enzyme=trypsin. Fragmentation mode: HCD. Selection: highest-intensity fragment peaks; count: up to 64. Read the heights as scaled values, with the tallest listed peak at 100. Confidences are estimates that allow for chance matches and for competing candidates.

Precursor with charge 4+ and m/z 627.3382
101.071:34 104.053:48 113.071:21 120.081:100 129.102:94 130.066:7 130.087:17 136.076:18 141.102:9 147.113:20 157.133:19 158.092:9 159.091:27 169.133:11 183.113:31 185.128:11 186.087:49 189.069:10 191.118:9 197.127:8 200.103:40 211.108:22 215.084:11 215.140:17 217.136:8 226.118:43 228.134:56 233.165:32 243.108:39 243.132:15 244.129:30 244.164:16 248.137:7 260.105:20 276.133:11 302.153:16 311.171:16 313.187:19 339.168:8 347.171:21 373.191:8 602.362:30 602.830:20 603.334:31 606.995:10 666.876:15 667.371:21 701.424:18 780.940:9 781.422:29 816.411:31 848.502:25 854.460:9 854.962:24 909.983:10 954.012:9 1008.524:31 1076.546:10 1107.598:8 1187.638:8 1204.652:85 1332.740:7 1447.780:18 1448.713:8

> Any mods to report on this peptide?
Yes, carbamidomethylation on C15.

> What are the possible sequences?
1. INAGMLAQFIDKPVC[Carbamidomethyl]FVGRLEK, probability 99%

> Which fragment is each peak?
147.113: y1
602.362: y5
701.424: y6
848.502: y7
1008.524: y8
1107.598: y9
1204.652: y10
602.830: y10^2+
1332.740: y11
666.876: y11^2+
1447.780: y12
780.940: y13^2+
854.460: y14^2+
954.012: y16^2+
228.134: b2
129.102: y1-H2O
130.087: y1-NH3
130.066: y2-NH3^2+
909.983: y15-NH3^2+
211.108: b2-NH3
339.168: b4-NH3
243.108: NAG internal
260.105: AGM internal
302.153: GML internal
313.187: LAQ internal
347.171: AQF internal
373.191: AGML internal
101.071: imm(Q)
104.053: imm(M)
120.081: imm(F)

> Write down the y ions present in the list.
y1, y5, y6, y7, y8, y9, y10, y11, y12, y13, y14 and y16.